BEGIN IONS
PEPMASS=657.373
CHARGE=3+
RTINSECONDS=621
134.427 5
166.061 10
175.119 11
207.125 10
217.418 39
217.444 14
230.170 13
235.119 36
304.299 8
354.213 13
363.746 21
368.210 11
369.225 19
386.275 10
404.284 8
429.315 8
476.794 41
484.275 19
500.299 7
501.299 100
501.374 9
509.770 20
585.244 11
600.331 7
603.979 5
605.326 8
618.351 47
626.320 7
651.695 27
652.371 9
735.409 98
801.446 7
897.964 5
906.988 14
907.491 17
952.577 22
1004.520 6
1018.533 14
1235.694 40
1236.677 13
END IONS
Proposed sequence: (+229.16)-RDPHPGEPEK(+229.16)PPR (almost certain)
PTMs: a TMT 6/10/11-plex tag on the N-terminus and a TMT 6/10/11-plex tag on K10
Elemental formula: C81[13C]8H142N24[15N]2O24
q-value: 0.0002
Precursor neutral mass: 1969.097 Da
Residues the ladder does not order: P3-H4, P5-E7, P8-E9
Peak annotations: y_1 = 175.119; y_3 = 369.225; y_4 2+ = 363.746; y_6 = 952.577; y_6 2+ = 476.794; y_9 = 1235.694; y_9 2+ = 618.351; b_1 = 386.275; b_2 = 501.299; b_4 = 735.409; b_4 2+ = 368.210; b_7 = 1018.533; b_7 2+ = 509.770; b_10 2+ = 801.446; b_2-NH3 = 484.275; p-NH3 3+ = 651.695; internal PH-CO = 207.125; internal PH = 235.119; intact tag = 230.170

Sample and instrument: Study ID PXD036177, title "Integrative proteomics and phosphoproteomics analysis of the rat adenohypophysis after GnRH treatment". Biological source: Rattus norvegicus. The sample: material: adenohypophysis; multiplexed conditions: negative control and GnRH (gonadorelin) treated. Proteolysis was carried out with trypsin. Spectra were recorded on Q Exactive HF using HCD fragmentation.